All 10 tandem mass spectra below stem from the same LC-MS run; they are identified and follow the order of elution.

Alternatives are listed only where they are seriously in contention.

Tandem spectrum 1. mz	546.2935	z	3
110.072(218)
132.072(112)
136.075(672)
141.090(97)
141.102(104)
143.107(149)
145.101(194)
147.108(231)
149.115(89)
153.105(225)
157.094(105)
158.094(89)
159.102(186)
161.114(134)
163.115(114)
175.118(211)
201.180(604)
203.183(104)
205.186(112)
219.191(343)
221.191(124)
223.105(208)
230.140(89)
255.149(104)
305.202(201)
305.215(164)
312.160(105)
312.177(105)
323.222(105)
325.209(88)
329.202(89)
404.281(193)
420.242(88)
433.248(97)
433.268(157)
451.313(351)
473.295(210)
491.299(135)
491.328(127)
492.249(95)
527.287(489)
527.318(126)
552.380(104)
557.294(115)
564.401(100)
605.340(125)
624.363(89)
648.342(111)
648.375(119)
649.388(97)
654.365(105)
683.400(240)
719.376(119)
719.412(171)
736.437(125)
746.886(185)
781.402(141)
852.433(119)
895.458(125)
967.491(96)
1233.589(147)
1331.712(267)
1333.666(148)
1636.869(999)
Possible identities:
1. (itraq8)-VSYANDRPTGPR	90%
Bond coverage: 5 of 11
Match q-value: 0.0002
Stretches of unproven order: S2-Y3, A4-D6, P8-P11
Marked peaks: p = 1636.869, Imm-Y = 136.075, y5 = 527.287, y6 = 683.400, y1 = 175.118, b2-H2O = 473.295, b1 = 404.281, y11 = 1233.589, y7-NH3 = 781.402, b3 = 654.365, y3-NH3 = 312.160, y2-NH3 = 255.149, y9^2+ = 492.249, y1-NH3 = 158.094

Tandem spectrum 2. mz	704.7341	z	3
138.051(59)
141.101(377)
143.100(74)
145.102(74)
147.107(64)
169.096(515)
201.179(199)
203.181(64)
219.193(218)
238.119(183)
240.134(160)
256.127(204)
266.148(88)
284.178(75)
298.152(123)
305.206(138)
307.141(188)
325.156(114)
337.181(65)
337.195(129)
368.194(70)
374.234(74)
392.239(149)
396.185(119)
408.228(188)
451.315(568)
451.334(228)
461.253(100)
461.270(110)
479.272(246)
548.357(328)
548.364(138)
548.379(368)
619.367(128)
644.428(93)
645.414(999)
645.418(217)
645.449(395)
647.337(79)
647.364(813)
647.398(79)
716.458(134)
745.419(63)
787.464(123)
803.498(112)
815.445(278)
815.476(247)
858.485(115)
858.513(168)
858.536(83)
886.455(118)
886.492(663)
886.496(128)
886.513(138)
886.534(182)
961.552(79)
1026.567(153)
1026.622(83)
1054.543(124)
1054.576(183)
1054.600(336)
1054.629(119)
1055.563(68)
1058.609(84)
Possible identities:
1. (itraq8)-SSPAPAAPAPASSAPPK(itraq8)	99%
Bond coverage: 12 of 16
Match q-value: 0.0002
Stretches of unproven order: P3-A4, P5-A6, P8-A9, A11-S12
Marked peaks: b4 = 647.364, b7 = 886.492, y1 = 451.315, b6 = 815.445, b2 = 479.272, y3 = 645.418, int. SPA = 256.127, b9 = 1054.576, int. APA = 240.134, b1 = 392.239, y2 = 548.364, y4 = 716.458, a4 = 619.367, y5 = 803.498, b2-H2O = 461.270, int. PAP = 266.148, y8 = 1058.609, y7 = 961.552

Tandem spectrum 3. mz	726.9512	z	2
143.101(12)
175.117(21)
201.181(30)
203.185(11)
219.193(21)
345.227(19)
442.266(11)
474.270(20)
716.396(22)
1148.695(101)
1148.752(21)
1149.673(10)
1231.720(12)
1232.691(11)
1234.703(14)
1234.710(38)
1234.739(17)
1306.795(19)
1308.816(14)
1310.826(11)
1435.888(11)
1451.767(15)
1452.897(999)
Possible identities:
1. (itraq8)-K(itraq8)LEEAVR	90%
Bond coverage: 4 of 6
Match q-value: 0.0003
Stretches of unproven order: L2-E3, A5-V6
Marked peaks: p = 1452.897, y6 = 716.396, y1 = 175.117, y4 = 474.270, y3 = 345.227

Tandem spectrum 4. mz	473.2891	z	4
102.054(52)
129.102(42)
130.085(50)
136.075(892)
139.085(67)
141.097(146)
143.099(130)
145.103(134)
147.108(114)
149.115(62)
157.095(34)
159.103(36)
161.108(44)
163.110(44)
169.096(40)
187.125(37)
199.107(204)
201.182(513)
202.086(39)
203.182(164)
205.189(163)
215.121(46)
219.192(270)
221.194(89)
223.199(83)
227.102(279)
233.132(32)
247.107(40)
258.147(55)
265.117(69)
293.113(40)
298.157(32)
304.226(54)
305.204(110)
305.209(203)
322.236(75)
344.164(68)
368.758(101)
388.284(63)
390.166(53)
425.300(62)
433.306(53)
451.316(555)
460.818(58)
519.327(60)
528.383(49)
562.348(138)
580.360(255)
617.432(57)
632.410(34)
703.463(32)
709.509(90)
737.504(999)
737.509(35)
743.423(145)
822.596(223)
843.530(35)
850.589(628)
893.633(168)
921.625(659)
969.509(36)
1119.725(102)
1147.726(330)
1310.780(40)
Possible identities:
1. (itraq8)-K(itraq8)LAPEYEK(itraq8)	99%
Bond coverage: 6 of 7
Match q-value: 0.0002
Stretches of unproven order: P4-E5
Marked peaks: Imm-Y = 136.075, b3 = 921.625, b2 = 850.589, y1 = 451.316, b5 = 1147.726, int. PE = 227.102, y2 = 580.360, a2 = 822.596, int. PE-CO = 199.107, cleaved tag = 305.209, a3 = 893.633, y3 = 743.423, y2-H2O = 562.348, a5 = 1119.725, a1 = 709.509, int. EY-CO = 265.117, y1-H2O = 433.306, int. PEY = 390.166, Imm-E = 102.054, int. AP = 169.096, b6 = 1310.780, int. EY = 293.113, y5 = 969.509, b1 = 737.509

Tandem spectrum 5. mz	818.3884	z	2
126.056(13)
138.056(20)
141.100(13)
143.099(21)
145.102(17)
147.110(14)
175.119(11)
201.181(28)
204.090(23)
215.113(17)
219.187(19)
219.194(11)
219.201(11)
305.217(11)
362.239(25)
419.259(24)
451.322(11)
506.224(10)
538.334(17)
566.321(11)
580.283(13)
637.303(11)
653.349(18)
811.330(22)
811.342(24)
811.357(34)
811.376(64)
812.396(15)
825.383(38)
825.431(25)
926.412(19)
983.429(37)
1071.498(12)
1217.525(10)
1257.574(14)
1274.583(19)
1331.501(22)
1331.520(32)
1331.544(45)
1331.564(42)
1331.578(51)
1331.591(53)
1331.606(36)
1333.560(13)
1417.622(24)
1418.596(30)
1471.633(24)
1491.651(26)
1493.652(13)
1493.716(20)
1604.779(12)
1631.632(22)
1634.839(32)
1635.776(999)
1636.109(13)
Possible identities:
1. (itraq8)-GGFSGDSSGGSGFGR	90%
Bond coverage: 10 of 14
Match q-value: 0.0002
Stretches of unproven order: G10-G12, F13-G14
Marked peaks: p = 1635.776, y9 = 811.376, y11 = 983.429, b1 = 362.239, b2 = 419.259, y10 = 926.412, b4 = 653.349, y2-NH3 = 215.113, a3 = 538.334, b12 = 1257.574, y6 = 580.283, cleaved tag = 305.217, y7 = 637.303, y1 = 175.119, b3 = 566.321, y13 = 1217.525

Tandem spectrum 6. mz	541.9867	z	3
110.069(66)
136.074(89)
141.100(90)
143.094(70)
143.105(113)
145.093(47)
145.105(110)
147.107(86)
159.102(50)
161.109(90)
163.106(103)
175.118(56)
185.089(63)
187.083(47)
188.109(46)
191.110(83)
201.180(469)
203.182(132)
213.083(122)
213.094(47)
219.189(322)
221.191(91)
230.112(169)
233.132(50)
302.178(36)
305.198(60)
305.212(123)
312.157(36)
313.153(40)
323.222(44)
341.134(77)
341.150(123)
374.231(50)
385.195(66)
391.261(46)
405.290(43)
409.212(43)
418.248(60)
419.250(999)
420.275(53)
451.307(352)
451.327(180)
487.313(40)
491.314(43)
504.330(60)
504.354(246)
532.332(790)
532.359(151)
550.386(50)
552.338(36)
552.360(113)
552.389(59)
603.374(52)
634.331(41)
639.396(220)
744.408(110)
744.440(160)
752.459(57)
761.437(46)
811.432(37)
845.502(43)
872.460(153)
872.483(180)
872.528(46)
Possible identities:
1. (itraq8)-NLPDQISTK(itraq8)	99%
Bond coverage: 7 of 8
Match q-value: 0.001
Stretches of unproven order: P3-D4
Marked peaks: b1 = 419.250, b2 = 532.332, y1 = 451.307, y3 = 639.396, b5 = 872.483, y2 = 552.360, b4 = 744.408, a2 = 504.330, y4 = 752.459, a1 = 391.261

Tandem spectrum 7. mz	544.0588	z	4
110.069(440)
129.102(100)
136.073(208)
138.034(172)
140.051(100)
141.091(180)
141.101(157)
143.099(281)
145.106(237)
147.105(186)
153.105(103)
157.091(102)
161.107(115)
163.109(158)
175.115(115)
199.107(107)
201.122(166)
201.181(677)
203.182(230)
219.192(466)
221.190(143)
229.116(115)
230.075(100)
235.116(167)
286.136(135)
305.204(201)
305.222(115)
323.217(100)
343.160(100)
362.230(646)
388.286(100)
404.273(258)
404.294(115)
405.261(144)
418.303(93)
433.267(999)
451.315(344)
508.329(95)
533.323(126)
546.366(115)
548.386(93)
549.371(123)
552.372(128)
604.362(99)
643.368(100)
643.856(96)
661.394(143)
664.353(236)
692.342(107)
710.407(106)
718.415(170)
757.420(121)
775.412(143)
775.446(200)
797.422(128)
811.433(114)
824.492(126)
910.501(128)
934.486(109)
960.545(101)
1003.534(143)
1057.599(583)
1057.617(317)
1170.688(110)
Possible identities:
1. (itraq8)-GALDGGLDIPHSEK(itraq8)R	99%
Bond coverage: 10 of 14
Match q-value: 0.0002
Stretches of unproven order: H11-R15
Marked peaks: b2 = 433.267, b1 = 362.230, y6 = 1057.599, Imm-H = 110.069, b5 = 718.415, b4 = 661.394, b6 = 775.412, b8 = 1003.534, b6-H2O = 757.420, b3 = 546.366, y7 = 1170.688, y5 = 960.545, int. DGG = 230.075, int. LDGG = 343.160, y8^2+ = 643.368

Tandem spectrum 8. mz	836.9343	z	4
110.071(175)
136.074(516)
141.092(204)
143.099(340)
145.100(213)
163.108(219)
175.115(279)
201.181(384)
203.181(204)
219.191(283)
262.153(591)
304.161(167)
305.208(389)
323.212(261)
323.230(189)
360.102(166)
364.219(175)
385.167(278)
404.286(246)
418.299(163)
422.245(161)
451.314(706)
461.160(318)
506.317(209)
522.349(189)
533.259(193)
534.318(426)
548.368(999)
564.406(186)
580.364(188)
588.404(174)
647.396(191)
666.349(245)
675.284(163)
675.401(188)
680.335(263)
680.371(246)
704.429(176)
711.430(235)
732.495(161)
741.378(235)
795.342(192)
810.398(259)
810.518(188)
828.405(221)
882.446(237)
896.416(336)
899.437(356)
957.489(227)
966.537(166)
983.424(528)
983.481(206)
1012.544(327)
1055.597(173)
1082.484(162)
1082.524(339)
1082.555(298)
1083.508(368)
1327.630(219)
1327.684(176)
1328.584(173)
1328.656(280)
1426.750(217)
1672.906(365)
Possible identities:
1. (itraq8)-GTYDSAIGNFGIPQYGGSMAGSVVYPK(itraq8)	90%
Bond coverage: 8 of 26
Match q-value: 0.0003
Stretches of unproven order: G1-D4, G8-V23
Marked peaks: y2 = 548.368, y1 = 451.314, Imm-Y = 136.074, b6 = 899.437, b7 = 1012.544, b5-H2O = 810.398, y3 = 711.430, b4 = 741.378, b5 = 828.405, y4 = 810.518

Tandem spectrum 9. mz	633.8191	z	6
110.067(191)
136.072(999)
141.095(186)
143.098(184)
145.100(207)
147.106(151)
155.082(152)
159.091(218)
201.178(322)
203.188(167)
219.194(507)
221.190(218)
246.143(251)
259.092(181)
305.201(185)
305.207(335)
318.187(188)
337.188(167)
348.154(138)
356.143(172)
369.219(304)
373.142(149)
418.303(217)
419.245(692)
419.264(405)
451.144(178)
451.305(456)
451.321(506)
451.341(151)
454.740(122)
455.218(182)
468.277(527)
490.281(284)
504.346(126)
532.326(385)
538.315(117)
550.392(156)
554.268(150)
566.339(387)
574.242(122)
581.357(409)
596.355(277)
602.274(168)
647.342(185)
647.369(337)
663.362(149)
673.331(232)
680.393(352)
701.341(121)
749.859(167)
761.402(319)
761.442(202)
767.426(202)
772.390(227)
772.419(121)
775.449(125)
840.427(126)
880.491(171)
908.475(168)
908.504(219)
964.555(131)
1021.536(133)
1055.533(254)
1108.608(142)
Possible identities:
1. (itraq8)-NIDNFFAENEMLAFSMHVVPGISYSNDK(itraq8)	90%
Bond coverage: 8 of 27
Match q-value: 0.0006
Stretches of unproven order: N1-D3, A7-Y24
Marked peaks: y1 = 451.321, y2 = 566.339, y3 = 680.393, b3 = 647.369, b4 = 761.402, b6 = 1055.533, y4 = 767.426, b5 = 908.475, y3-NH3 = 663.362, a2 = 504.346

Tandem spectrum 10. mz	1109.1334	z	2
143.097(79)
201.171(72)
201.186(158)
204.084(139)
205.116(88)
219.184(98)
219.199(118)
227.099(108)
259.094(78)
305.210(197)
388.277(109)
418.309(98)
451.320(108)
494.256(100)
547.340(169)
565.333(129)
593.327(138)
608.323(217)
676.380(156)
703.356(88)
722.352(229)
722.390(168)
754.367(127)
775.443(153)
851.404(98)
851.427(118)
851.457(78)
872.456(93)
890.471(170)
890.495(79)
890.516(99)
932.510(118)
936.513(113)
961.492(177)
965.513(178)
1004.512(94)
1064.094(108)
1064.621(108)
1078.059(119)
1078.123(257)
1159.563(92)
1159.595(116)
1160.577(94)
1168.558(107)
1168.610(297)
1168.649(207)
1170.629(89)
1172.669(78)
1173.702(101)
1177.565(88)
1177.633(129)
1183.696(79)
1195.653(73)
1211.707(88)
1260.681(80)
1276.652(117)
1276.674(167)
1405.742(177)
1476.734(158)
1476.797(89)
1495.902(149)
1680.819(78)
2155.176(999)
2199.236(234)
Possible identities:
1. (itraq8)-TSDNPIINTLAGELSLVR	90%
Bond coverage: 5 of 17
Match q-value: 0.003
Stretches of unproven order: T1-D3, P5-I6, N8-T9, L10-R18
Marked peaks: b4 = 722.352, b3 = 608.323, y14 = 1495.902, b6 = 932.510, b9 = 1260.681, y11 = 1172.669

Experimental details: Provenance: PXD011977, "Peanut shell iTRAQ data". Sample origin: Arachis hypogaea. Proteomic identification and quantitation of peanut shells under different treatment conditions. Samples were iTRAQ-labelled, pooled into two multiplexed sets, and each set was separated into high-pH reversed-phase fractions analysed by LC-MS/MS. Proteolysis was carried out with trypsin. Analysis was carried out on TripleTOF 5600.